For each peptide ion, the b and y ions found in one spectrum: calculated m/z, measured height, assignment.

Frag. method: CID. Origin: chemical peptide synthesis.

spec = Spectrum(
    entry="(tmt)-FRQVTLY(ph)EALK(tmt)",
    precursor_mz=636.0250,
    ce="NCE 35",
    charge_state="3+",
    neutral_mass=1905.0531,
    mz=[188.64, 267.17, 331.20, 345.22, 376.28, 377.24, 380.74, 431.26, 487.80, 489.36, 523.28, 533.34, 560.40, 573.80, 609.32, 661.40, 673.84, 687.37, 689.44, 709.36, 760.47, 765.42, 765.90, 932.47, 974.60, 1045.55, 1146.60],
    y=[10, 40, 80, 20, 320, 70, 150, 160, 100, 230, 60, 30, 160, 60, 999, 30, 200, 20, 90, 170, 20, 20, 110, 100, 30, 80, 100],
    label=["y(1)^2+", "b(2)^2+", "b(3)^2+", "y(4)^2+", "y(1)", "b(1)", "b(4)^2+", "b(5)^2+", "b(6)^2+", "y(2)", "y(6)^2+", "b(2)", "y(3)", "y(7)^2+", "b(7)^2+", "b(3)", "b(8)^2+", "y(9)^2+", "y(4)", "b(9)^2+", "b(4)", "y(10)^2+", "b(10)^2+", "y(5)", "b(6)", "y(6)", "y(7)"]
)

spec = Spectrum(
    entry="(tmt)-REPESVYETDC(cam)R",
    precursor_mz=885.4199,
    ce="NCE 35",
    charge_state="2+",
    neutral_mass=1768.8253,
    mz=[335.15, 386.27, 515.31, 551.22, 610.31, 612.37, 718.35, 741.41, 798.36, 828.44, 843.33, 927.51, 942.40, 1029.43, 1090.57, 1219.62, 1255.53, 1320.66, 1384.57, 1435.69, 1595.72],
    y=[519, 50, 60, 80, 70, 10, 120, 90, 50, 30, 40, 20, 20, 90, 20, 110, 150, 10, 70, 999, 10],
    label=["y(2)", "b(1)", "b(2)", "y(4)", "b(8)^2+", "b(3)", "b(10)^2+", "b(4)", "b(11)^2+", "b(5)", "y(6)", "b(6)", "y(7)", "y(8)", "b(7)", "b(8)", "y(10)", "b(9)", "y(11)", "b(10)", "b(11)"]
)

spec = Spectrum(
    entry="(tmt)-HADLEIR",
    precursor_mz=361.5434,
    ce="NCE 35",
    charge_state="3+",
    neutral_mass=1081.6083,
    mz=[175.12, 184.12, 219.64, 265.67, 277.15, 288.20, 323.18, 333.69, 367.23, 398.21, 417.25, 438.27, 454.76, 530.33, 553.29, 645.36, 666.38, 716.39, 795.42],
    y=[80, 120, 100, 80, 999, 659, 10, 280, 420, 430, 440, 70, 10, 450, 300, 180, 40, 20, 10],
    label=["y(1)", "b(1)^2+", "b(2)^2+", "y(4)^2+", "b(3)^2+", "y(2)", "y(5)^2+", "b(4)^2+", "b(1)", "b(5)^2+", "y(3)", "b(2)", "b(6)^2+", "y(4)", "b(3)", "y(5)", "b(4)", "y(6)", "b(5)"]
)

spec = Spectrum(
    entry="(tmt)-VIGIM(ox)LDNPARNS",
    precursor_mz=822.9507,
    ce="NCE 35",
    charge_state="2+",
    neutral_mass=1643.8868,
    mz=[329.24, 376.19, 442.32, 499.34, 544.28, 612.43, 658.33, 658.84, 713.41, 759.46, 770.43, 773.35, 872.55, 886.44, 987.57, 1033.47, 1101.62, 1146.56, 1203.58, 1269.71, 1316.66, 1425.81],
    y=[140, 10, 130, 90, 120, 130, 999, 240, 120, 90, 180, 70, 30, 40, 579, 60, 100, 10, 110, 10, 130, 30],
    label=["b(1)", "y(3)", "b(2)", "b(3)", "y(5)", "b(4)", "y(6)", "y(12)^2+", "b(11)^2+", "b(5)", "b(12)^2+", "y(7)", "b(6)", "y(8)", "b(7)", "y(9)", "b(8)", "y(10)", "y(11)", "b(10)", "y(12)", "b(11)"]
)

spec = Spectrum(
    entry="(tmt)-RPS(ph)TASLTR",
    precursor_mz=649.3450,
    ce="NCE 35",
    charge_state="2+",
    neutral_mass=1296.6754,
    mz=[238.65, 276.17, 376.19, 386.27, 389.25, 408.19, 411.71, 455.22, 456.71, 476.28, 483.32, 511.77, 547.32, 562.29, 751.37, 815.37, 822.41, 909.44, 912.42, 1022.52, 1123.57],
    y=[10, 60, 410, 999, 90, 30, 20, 10, 30, 150, 70, 20, 210, 110, 30, 450, 90, 20, 579, 20, 50],
    label=["y(4)^2+", "y(2)", "b(4)^2+", "b(1)", "y(3)", "y(7)^2+", "b(5)^2+", "b(6)^2+", "y(8)^2+", "y(4)", "b(2)", "b(7)^2+", "y(5)", "b(8)^2+", "b(4)", "y(7)", "b(5)", "b(6)", "y(8)", "b(7)", "b(8)"]
)

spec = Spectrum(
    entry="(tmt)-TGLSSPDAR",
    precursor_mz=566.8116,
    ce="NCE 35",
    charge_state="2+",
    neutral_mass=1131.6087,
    mz=[175.12, 229.62, 246.16, 331.22, 361.18, 388.24, 458.24, 501.32, 545.27, 588.36, 632.30, 675.39, 745.38, 772.44, 802.41, 887.47, 958.50],
    y=[70, 50, 619, 50, 10, 30, 70, 90, 140, 70, 70, 170, 20, 10, 100, 999, 100],
    label=["y(1)", "y(4)^2+", "y(2)", "b(1)", "y(3)", "b(2)", "y(4)", "b(3)", "y(5)", "b(4)", "y(6)", "b(5)", "y(7)", "b(6)", "y(8)", "b(7)", "b(8)"]
)

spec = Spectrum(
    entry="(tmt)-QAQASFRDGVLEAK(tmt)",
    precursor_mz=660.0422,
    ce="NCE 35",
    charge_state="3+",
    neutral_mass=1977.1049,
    mz=[345.22, 358.23, 376.28, 423.27, 429.27, 447.31, 509.79, 557.32, 558.83, 567.30, 576.36, 595.81, 628.36, 632.37, 645.34, 675.88, 689.44, 701.89, 711.40, 715.39, 766.41, 775.43, 788.51, 801.93, 810.95, 845.53, 862.46, 960.56, 1116.66, 1133.59, 1289.68, 1402.76, 1531.81],
    y=[10, 210, 170, 20, 110, 529, 120, 150, 170, 669, 320, 100, 190, 90, 190, 80, 390, 100, 140, 140, 629, 200, 100, 190, 999, 420, 60, 150, 30, 50, 20, 10, 10],
    label=["y(4)^2+", "b(1)", "y(1)", "y(6)^2+", "b(2)", "y(2)", "b(7)^2+", "b(3)", "y(8)^2+", "b(8)^2+", "y(3)", "b(9)^2+", "b(4)", "y(9)^2+", "b(10)^2+", "y(10)^2+", "y(4)", "b(11)^2+", "y(11)^2+", "b(5)", "b(12)^2+", "y(12)^2+", "y(5)", "b(13)^2+", "y(13)^2+", "y(6)", "b(6)", "y(7)", "y(8)", "b(8)", "b(10)", "b(11)", "b(12)"]
)

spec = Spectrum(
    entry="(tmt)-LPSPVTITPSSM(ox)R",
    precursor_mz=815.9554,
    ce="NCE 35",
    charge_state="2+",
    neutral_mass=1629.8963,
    mz=[343.25, 527.34, 694.32, 937.59, 1038.64, 1288.66],
    y=[699, 100, 100, 100, 200, 999],
    label=["b(1)", "b(3)", "y(6)", "b(7)", "b(8)", "y(12)"]
)

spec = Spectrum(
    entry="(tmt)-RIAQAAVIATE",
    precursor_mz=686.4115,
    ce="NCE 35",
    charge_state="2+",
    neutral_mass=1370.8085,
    mz=[249.11, 320.15, 385.25, 386.27, 420.77, 433.23, 470.30, 499.36, 526.84, 532.30, 562.36, 570.39, 612.88, 674.37, 698.45, 769.49, 802.43, 840.53, 873.47, 939.59, 986.55, 1052.68, 1123.71],
    y=[70, 20, 100, 160, 300, 20, 789, 30, 999, 60, 799, 60, 589, 140, 50, 60, 30, 160, 50, 370, 10, 210, 160],
    label=["y(2)", "y(3)", "b(5)^2+", "b(1)", "b(6)^2+", "y(4)", "b(7)^2+", "b(2)", "b(8)^2+", "y(5)", "b(9)^2+", "b(3)", "b(10)^2+", "y(7)", "b(4)", "b(5)", "y(8)", "b(6)", "y(9)", "b(7)", "y(10)", "b(8)", "b(9)"]
)

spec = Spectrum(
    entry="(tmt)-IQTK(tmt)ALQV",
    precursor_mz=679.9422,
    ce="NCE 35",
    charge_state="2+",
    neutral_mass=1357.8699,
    mz=[343.25, 359.23, 465.31, 471.31, 500.83, 557.37, 572.36, 621.40, 787.52, 888.57, 929.62, 1000.66, 1016.63, 1113.74],
    y=[90, 20, 130, 60, 260, 649, 90, 999, 50, 70, 20, 40, 180, 40],
    label=["b(1)", "y(3)", "b(4)^2+", "b(2)", "b(5)^2+", "b(6)^2+", "b(3)", "b(7)^2+", "y(5)", "y(6)", "b(4)", "b(5)", "y(7)", "b(6)"]
)

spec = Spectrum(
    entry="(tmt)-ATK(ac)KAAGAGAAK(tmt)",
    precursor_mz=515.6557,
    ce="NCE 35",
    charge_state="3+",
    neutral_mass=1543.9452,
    mz=[188.64, 286.68, 288.19, 301.21, 323.71, 350.73, 352.22, 376.28, 386.25, 387.74, 402.26, 421.77, 423.26, 447.31, 450.28, 485.80, 487.30, 549.83, 572.36, 575.37, 585.35, 622.88, 646.41, 700.46, 703.43, 771.49, 774.47, 842.53, 845.50, 899.55],
    y=[20, 60, 20, 30, 20, 120, 50, 679, 200, 40, 30, 559, 70, 919, 270, 999, 200, 939, 50, 879, 669, 60, 220, 170, 639, 50, 110, 70, 50, 10],
    label=["y(1)^2+", "b(3)^2+", "y(4)^2+", "b(1)", "y(5)^2+", "b(4)^2+", "y(6)^2+", "y(1)", "b(5)^2+", "y(7)^2+", "b(2)", "b(6)^2+", "y(8)^2+", "y(2)", "b(7)^2+", "b(8)^2+", "y(9)^2+", "b(10)^2+", "b(3)", "y(4)", "b(11)^2+", "y(11)^2+", "y(5)", "b(4)", "y(6)", "b(5)", "y(7)", "b(6)", "y(8)", "b(7)"]
)